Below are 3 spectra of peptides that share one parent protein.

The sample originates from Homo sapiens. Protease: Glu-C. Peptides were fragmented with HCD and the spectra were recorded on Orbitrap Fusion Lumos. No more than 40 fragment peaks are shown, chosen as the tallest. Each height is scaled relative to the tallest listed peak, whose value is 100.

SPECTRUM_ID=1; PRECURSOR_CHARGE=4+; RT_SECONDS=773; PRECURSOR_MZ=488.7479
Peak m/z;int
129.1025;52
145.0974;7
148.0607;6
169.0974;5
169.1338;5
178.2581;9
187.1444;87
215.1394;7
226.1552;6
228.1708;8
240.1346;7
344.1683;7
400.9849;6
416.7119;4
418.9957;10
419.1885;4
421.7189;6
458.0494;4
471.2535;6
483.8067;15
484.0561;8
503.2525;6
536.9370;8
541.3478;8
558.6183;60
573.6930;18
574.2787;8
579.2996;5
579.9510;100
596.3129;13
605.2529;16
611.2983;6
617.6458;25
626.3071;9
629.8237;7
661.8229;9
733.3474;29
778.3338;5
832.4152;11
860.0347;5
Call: TIC(+57.02)RVTGGM(+15.99)KVKADRDE, 99%
Ion assignments:
y1 +E: 148.0607
y3 +RD: 419.1885
y5 +AD: 605.2529
y6 +K: 733.3474
y7 +V: 832.4152
y7++: 416.7119
y11++: 611.2983
y12++ +T: 661.8229
y15+++ +C(+57.02)RV: 579.9510
y16+++ +I: 617.6458
b2 +TI: 215.1394
y10-NH3++: 574.2787
y11-CH4SO++: 579.2996
y12-CH4SO++: 629.8237
a2: 187.1444
int. KV: 228.1708

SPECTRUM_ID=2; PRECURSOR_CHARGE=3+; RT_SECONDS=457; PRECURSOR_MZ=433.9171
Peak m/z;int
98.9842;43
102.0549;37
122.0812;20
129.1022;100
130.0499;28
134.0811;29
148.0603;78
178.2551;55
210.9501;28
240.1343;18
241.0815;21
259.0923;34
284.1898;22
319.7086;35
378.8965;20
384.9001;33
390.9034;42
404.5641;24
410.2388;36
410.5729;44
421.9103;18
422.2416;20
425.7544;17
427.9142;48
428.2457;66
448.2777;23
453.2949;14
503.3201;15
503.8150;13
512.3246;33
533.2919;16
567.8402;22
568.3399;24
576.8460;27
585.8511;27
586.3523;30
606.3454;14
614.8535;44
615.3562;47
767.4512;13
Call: APRKGKEKKEE, 99%
Ion assignments:
y1 +E: 148.0603
y4 +KKE: 533.2919
y10++: 614.8535
y10+++: 410.2388
b4: 453.2949
b6++ +GK: 319.7086
b7 +E: 767.4512
b8++ +K: 448.2777
b9++ +K: 512.3246
b10++ +E: 576.8460
y1-H2O: 130.0499
y2-H2O: 259.0923
y10-NH3++: 606.3454
b9-H2O++: 503.3201
b9-NH3++: 503.8150
b10-H2O++: 567.8402
p-H2O+++: 427.9142
p-NH3+++: 428.2457
E immonium: 102.0549
y10+++ 13C: 410.5729
b10-H2O++ 13C: 568.3399
y10++ 13C: 615.3562

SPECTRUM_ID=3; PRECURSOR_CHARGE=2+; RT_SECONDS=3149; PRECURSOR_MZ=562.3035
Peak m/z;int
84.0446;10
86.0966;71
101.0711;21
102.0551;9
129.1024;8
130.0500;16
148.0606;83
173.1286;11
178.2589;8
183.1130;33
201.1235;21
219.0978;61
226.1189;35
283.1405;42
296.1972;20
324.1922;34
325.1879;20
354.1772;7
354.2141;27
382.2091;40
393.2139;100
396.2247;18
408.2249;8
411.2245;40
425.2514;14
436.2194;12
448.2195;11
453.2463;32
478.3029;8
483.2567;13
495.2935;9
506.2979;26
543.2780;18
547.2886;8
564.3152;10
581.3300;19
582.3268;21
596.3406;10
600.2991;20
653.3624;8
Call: (-17.03)-QVISLGPQVAE, 99%
Ion assignments:
y1 +E: 148.0606
y2 +A: 219.0978
y5 +PQV: 543.2780
y6 +G: 600.2991
b3 +(-17.03)-QVI: 324.1922
b4 +S: 411.2245
b6 +LG: 581.3300
y1-H2O: 130.0500
b4-H2O: 393.2139
b5-H2O: 506.2979
a1: 84.0446
a2: 183.1130
a3: 296.1972
int. IS-CO: 173.1286
int. IS: 201.1235
int. PQ: 226.1189
int. GPQ: 283.1405
int. PQV: 325.1879
int. GPQV: 382.2091
int. LGPQ: 396.2247
L/I immonium: 86.0966
Q immonium: 101.0711
E immonium: 102.0551

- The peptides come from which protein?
  Small ribosomal subunit protein uS11 (RPS14, P62263).

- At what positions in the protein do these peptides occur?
  APRKGKEKKEE (2-12), QVISLGPQVAE (13-23), TICRVTGGMKVKADRDE (52-68).

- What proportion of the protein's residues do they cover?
  A total of 39 of 151 residues (26%).